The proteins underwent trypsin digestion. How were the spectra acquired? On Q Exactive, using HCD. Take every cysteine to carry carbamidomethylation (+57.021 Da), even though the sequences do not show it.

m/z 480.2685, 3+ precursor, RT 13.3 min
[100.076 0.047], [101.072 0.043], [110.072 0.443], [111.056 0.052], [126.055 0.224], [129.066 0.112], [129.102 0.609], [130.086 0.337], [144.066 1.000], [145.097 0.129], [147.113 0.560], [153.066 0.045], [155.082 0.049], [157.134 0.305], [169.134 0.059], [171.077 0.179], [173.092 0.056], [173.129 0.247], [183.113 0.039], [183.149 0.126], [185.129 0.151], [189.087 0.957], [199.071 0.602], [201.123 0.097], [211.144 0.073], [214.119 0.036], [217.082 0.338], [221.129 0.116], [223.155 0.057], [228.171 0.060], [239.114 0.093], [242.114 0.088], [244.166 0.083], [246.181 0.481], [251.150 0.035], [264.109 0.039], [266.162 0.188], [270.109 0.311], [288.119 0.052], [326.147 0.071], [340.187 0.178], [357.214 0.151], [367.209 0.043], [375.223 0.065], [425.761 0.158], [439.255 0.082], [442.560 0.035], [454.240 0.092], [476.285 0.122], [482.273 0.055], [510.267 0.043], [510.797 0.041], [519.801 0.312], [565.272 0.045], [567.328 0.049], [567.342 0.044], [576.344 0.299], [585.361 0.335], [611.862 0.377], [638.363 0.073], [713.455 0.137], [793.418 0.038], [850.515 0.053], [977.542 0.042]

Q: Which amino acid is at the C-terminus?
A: Lysine, i.e. K.

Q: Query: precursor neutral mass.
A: 1437.784 Da, obtained as 3 × (m/z − 1.00728).

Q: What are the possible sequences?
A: DTALSTHKPIEVK - firm

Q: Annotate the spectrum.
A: 147.11: y1, 246.18: y2, 375.22: y3, 585.36: y5, 713.46: y6, 850.52: y7, 425.76: y7²⁺, 476.29: y8²⁺, 519.80: y9²⁺, 576.34: y10²⁺, 611.86: y11²⁺, 217.08: b2, 288.12: b3, 129.10: y1-H2O, 130.09: y1-NH3, 228.17: y2-H2O, 357.21: y3-H2O, 510.80: y9-H2O²⁺, 199.07: b2-H2O, 270.11: b3-H2O, 189.09: a2, 145.10: internal TA-CO, 155.08: internal TA-H2O, 157.13: internal AL-CO, 173.09: internal TA, 173.13: internal LS-CO, 183.11: internal LS-H2O, 183.15: internal PI-CO, 185.13: internal AL, 201.12: internal LS, 211.14: internal PI, 239.11: internal TH, 266.16: internal HK, 326.15: internal STH, 340.19: internal PIE, 367.21: internal THK, 439.26: internal PIEV, 454.24: internal STHK, 110.07: immonium H

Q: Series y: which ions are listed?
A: y1, y2, y3, y5, y6, y7, y8, y9, y10 and y11.

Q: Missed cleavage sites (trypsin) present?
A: Missed cleavages: none.